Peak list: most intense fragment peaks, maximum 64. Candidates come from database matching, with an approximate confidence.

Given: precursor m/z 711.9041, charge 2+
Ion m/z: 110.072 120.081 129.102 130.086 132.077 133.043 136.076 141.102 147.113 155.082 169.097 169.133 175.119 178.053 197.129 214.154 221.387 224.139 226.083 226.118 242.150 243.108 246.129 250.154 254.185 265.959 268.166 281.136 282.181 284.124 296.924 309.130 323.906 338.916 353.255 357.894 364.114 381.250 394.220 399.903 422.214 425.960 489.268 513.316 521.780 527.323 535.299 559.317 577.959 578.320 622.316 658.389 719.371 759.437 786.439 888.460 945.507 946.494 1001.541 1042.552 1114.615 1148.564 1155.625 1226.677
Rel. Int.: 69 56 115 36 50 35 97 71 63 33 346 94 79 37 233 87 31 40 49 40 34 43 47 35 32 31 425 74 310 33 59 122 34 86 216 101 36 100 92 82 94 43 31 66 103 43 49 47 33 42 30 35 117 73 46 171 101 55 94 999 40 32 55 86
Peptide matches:
  VPALPGETVTSPVR - 99%
Matched intensity: 56%; Bonds covered: 8 of 13; Measured neutral mass: 1421.794 Da; Order taken from the database: V1-P2, G6-E7, T10-V13
Ion assignments:
  141.102 internal PA-CO
  155.082 internal PG
  169.097 internal PA
  169.133 a2
  175.119 y1
  197.129 b2
  250.154 b3-H2O
  268.166 b3
  282.181 internal PAL
  284.124 internal PGE
  353.255 a4
  381.250 b4
  521.780 y10^2
  559.317 y5
  578.320 y11^2
  658.389 y6
  759.437 y7
  945.507 y9
  1042.552 y10
  1226.677 y12

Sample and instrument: Species sampled: Homo sapiens. Sample details: material: colon tissue; method: LC-MS/MS, Q Exactive HF. Peptide fragmentation: HCD.